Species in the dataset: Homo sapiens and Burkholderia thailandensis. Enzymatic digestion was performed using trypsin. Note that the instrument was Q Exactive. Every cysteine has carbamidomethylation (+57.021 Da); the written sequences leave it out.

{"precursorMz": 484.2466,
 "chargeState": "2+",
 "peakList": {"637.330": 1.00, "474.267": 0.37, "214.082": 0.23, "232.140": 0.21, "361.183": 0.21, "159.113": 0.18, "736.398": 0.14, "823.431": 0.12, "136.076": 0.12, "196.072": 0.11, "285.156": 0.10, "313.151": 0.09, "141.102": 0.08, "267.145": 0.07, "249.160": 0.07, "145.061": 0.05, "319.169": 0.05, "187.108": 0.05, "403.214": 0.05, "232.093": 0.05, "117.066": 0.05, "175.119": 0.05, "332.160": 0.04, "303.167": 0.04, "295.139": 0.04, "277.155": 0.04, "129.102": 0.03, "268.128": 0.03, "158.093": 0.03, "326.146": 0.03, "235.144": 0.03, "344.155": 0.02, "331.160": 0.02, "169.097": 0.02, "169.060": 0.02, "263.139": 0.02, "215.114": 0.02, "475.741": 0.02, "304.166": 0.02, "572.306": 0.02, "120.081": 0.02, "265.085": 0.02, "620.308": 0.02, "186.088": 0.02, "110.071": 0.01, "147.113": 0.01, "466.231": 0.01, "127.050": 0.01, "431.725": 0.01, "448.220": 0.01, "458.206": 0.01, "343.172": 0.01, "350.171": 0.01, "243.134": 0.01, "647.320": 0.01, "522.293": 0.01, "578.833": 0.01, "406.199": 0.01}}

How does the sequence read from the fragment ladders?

The 2+ precursor ion, m/z 484.2466, has neutral mass 966.479 Da.

The y-ion series, read from the C-terminus, with a start of 19.018 (water plus a proton):
y1 175.119: +156.101 = R
y2 232.140: +57.021 = G
y3 361.183: +129.043 = E
y4 474.267: +113.084 = L/I
y5 637.330: +163.063 = Y
y6 736.398: +99.068 = V
y7 823.431: +87.033 = S
What is left from the last y ion to MH+: 144.05 = maybe G + S; order not shown

b series (read from the N-terminus; start 1.007, a proton):
b2 145.061: +144.054 = maybe G + S; order not shown
b3 232.093: +87.032 = S
b4 331.160: +99.067 = V

Reading, N- to C-terminus: <144.054>SVYLEGR (unresolved stretches are given as masses). Read L as L or I.

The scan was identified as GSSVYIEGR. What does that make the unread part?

Gap 144.054 -> GS (144.053)
The whole peptide comes to 966.477 Da, against 966.479 measured.

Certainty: 99%
Fragment ions: 117.066 is a2; 127.050 is b2-H2O; 136.076 is Imm-Y; 145.061 is b2; 158.093 is y1-NH3; 159.113 is int(SV-CO); 169.097 is int(SV-H2O); 175.119 is y1; 187.108 is int(SV); 214.082 is b3-H2O; 215.114 is y2-NH3; 232.093 is b3; 232.140 is y2; 235.144 is int(VY-CO); 243.134 is int(IE); 249.160 is int(YI-CO); 263.139 is int(VY); 277.155 is int(YI); 303.167 is a4; 313.151 is b4-H2O; 319.169 is y5²⁺; 331.160 is b4; 332.160 is int(SVY-H2O); 343.172 is y3-H2O; 344.155 is y3-NH3; 350.171 is int(SVY); 361.183 is y3; 403.214 is y7-H2O²⁺; 406.199 is int(YIE); 474.267 is y4; 620.308 is y5-NH3; 637.330 is y5; 736.398 is y6; 823.431 is y7